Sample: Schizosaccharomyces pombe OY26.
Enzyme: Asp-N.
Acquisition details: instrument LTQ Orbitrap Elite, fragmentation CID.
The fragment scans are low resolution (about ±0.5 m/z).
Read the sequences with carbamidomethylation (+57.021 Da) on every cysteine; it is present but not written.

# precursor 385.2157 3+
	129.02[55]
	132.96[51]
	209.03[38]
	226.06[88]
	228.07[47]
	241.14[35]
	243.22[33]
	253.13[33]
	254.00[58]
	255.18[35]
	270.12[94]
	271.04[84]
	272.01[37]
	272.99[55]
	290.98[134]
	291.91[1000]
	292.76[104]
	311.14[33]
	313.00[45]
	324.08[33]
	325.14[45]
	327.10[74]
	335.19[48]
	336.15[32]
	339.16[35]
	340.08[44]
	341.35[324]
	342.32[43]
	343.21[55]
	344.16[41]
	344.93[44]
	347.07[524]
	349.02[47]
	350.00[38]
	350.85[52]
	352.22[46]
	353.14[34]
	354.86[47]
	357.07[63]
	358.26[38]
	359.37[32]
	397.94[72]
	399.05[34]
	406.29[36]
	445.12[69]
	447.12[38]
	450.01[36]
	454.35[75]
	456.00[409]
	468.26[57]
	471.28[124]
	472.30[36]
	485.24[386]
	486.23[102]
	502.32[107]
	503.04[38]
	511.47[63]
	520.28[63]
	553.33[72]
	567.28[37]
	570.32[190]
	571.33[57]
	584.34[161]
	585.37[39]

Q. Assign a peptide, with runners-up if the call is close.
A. DKVQVVSKHN
Confidence in the match: very strong, 98%

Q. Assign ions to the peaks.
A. 347.07 (y(9)+++) | 456.00 (y(8)++) | 485.24 (y(4)+) | 341.35 (b(9)+++) | 570.32 (b(5)+) | 584.34 (y(5)+) | 471.28 (b(4)+) | 502.32 (b(9)-H2O++) | 486.23 (y(4)+ isotope) | 270.12 (y(2)+) | 226.06 (b(2)-H2O+) | 571.33 (b(5)+ isotope) | 343.21 (b(3)+) | 132.96 (y(1)+) | 585.37 (y(5)+ isotope) | 472.30 (b(4)+ isotope)

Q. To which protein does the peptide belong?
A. Heat shock protein 90 homolog (swo1, P41887), residues 133 to 142.

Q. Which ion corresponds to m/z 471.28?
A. Identity of m/z 471.28: b(4)+ - the first 4 residues (DKVQ), charge 1+.

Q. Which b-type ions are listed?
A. b3, b4, b5 and b9.

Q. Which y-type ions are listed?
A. y1, y2, y4, y5, y8 and y9.